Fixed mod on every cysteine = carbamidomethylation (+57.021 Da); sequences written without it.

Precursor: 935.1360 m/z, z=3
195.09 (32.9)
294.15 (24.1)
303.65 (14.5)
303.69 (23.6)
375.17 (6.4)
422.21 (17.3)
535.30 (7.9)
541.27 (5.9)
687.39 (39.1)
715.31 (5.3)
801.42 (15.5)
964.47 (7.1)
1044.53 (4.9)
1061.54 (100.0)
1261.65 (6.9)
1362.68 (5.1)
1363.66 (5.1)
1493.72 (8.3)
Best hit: GHVQITDKSNVMMTSIPYNPGWTVK
Assignment confidence: probable
Elemental formula: C124H195N33O37S2; Monoisotopic mass: 2802.3833 Da; Error: +1.0 ppm; Intensity explained: 81%; Residues the ladder does not order: G1-H2, T6-M12, S15-I16, P17-Y18, P20-K25
Fragment annotation:
- y6, 687.39
- y7, 801.42
- y9, 1061.54
- y11, 1261.65
- y12, 1362.68
- y13, 1493.72
- b2, 195.09
- b3, 294.15
- b4, 422.21
- b5, 535.30
- y9-NH3, 1044.53
- PYN internal, 375.17

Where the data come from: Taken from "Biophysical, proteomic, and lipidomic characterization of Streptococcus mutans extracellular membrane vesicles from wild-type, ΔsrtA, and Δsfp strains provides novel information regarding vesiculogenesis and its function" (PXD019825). Source organism: Streptococcus mutans serotype C. The sample: material: cytoplasmic membrane; medium: Terleckyj defined medium; genotype: wild type. Proteolysis was carried out with trypsin. Instrument for these spectra: Q Exactive HF.